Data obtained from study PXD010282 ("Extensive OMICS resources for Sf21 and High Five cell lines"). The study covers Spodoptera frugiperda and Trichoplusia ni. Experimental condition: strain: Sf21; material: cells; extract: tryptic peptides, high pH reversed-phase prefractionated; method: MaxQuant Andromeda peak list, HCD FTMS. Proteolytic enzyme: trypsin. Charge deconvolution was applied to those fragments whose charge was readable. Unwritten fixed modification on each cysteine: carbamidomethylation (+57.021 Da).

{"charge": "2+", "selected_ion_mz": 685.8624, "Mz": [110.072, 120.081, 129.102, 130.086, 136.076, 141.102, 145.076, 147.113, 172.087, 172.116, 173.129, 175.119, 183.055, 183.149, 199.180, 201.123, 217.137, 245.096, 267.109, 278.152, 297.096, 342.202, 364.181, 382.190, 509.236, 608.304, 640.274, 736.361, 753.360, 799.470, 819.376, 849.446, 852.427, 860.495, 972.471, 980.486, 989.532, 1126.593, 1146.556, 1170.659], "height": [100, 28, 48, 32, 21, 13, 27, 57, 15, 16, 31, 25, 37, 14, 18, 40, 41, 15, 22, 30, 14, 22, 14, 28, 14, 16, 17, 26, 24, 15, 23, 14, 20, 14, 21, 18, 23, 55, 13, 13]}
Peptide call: MIHEELVQLMK, 0.99
Modified residues: none
Chemical formula: C60H103N15O17S2
Calculated mass: 1369.7098 Da
Error: +0.3 ppm
Bonds covered: 9 of 10
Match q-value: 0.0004
Neutral mass: 1369.710 Da
Order not fixed by the main ion series: M1-I2
Fragment matches: 110.07 [Imm-H], 147.11 [y1], 1126.59 [y9], 129.10 [y1-H2O], 217.14 [a2], 130.09 [y1-NH3], 278.15 [y2], 382.19 [b3], 753.36 [b6], 989.53 [y8], 267.11 [HE internal], 342.20 [ELV internal], 852.43 [b7], 980.49 [b8], 640.27 [b5], 364.18 [b3-H2O], 860.50 [y7], 509.24 [IHEE internal]